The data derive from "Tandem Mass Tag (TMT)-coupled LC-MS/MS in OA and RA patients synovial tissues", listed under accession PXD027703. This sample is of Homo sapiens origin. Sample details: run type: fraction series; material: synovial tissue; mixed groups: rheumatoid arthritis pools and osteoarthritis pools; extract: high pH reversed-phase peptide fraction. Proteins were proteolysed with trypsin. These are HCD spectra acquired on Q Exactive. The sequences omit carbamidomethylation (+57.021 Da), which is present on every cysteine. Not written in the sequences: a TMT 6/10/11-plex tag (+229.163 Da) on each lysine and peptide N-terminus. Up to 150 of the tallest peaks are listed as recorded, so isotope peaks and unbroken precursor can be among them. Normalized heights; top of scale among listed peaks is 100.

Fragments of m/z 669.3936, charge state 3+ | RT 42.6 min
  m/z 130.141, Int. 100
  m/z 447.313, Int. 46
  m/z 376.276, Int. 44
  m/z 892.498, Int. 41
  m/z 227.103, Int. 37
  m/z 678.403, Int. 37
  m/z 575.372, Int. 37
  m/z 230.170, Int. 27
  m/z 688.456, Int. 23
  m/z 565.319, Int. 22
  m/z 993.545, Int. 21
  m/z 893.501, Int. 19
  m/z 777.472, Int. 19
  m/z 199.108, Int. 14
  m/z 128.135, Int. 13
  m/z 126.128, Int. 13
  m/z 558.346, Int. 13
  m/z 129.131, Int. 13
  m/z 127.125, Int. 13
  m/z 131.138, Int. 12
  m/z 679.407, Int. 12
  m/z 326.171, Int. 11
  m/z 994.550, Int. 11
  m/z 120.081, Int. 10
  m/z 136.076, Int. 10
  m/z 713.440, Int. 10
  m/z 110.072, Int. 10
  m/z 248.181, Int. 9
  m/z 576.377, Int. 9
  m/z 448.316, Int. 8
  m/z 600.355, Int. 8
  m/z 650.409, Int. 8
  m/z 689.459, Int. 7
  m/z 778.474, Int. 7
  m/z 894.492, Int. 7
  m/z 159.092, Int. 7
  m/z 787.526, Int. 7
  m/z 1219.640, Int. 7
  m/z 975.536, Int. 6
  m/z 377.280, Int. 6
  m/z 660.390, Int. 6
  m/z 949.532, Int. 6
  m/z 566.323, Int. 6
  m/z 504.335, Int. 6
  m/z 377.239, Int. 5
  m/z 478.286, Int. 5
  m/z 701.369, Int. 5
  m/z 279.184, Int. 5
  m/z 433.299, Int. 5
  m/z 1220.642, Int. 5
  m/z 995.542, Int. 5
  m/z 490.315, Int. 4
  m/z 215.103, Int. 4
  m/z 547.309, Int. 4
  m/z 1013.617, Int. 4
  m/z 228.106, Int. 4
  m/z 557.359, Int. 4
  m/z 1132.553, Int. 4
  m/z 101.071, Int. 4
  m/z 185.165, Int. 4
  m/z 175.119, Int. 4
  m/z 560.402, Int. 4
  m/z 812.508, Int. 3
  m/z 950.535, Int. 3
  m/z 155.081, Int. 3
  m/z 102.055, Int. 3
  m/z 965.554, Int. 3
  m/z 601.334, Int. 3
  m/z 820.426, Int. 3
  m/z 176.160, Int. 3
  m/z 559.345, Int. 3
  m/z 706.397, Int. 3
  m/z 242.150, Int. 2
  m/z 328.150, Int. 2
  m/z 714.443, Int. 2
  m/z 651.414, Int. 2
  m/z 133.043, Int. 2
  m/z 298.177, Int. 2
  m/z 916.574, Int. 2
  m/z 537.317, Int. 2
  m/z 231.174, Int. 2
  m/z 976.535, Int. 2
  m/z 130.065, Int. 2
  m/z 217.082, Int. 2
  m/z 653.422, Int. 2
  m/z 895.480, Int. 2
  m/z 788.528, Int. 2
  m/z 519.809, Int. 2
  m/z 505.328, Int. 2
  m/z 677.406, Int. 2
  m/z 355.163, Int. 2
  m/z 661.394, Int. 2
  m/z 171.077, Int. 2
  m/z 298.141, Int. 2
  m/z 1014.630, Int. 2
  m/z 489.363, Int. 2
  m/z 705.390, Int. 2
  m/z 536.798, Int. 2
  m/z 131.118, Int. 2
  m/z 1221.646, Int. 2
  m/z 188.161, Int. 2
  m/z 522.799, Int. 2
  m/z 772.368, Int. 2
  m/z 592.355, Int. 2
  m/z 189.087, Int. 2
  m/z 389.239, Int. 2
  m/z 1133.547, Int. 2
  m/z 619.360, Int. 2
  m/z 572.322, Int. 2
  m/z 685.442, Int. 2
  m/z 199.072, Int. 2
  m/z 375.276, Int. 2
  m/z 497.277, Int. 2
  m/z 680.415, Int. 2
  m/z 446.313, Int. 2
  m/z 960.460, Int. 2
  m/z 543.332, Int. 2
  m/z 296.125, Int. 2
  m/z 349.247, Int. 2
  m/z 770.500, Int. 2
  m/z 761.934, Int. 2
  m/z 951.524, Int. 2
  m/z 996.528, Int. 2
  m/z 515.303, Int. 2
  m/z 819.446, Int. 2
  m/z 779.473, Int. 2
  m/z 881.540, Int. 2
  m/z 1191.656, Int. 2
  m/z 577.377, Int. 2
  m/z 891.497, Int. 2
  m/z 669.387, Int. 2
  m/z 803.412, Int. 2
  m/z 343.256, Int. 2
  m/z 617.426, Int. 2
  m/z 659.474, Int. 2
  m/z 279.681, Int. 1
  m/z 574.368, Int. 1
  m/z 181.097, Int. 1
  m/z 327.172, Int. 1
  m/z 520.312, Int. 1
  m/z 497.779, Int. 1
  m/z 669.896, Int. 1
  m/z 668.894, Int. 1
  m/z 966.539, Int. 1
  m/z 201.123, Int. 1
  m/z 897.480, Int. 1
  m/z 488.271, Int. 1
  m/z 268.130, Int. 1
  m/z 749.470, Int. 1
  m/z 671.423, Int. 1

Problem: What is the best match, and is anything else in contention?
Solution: FTSIVDTPEVIQAK (confidence 99%)

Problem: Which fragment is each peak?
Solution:
y1	376.276
y2	447.313
y3	575.372
y4	688.456
y5	787.526
y6	916.574
y7	1013.617
b1	377.239
b2	478.286
b3	565.319
b4	678.403
b5	777.472
b6	892.498
b7	993.545
b9	1219.640
y3-H2O	557.359
y3-NH3	558.346
y4-NH3	671.423
y5-NH3	770.500
b3-H2O	547.309
b4-H2O	660.390
b7-H2O	975.536
a1	349.247
a4	650.409
a7	965.554
p^3	669.387
internal TS-H2O	171.077
internal TP-H2O	181.097
internal TS	189.087
internal DT-H2O	199.072
internal TP	199.108
internal SI	201.123
internal VD	215.103
internal DT	217.082
internal PE	227.103
internal IQ	242.150
internal PEV	326.171
internal TPE	328.150
Imm-Q	101.071
Imm-E	102.055
Imm-F	120.081
intact tag	230.170
reporter	126.128
reporter	127.125
reporter	128.135
reporter	129.131
reporter	130.141
reporter	131.138
internal PE+i	228.106
intact tag+i	231.174
internal PEV+i	327.172
y1+i	377.280
y2+i	448.316
y3-NH3+i	559.345
b3+i	566.323
y3+i	576.377
y3+2i	577.377
a4+i	651.414
b4-H2O+i	661.394
b4+i	679.407
b4+2i	680.415
y4+i	689.459
b5+i	778.474
b5+2i	779.473
y5+i	788.528
b6+i	893.501
b7-H2O+i	976.535
b7+i	994.550
b9+i	1220.642
b9+2i	1221.646

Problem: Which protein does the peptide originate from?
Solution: Nebulin (NEB, P20929), residues 4400 to 4413.

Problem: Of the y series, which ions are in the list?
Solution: y1, y2, y3, y4, y5, y6 and y7.

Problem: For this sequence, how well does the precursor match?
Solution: Compared with the calculated m/z (669.3907), the error amounts to +4.4 ppm.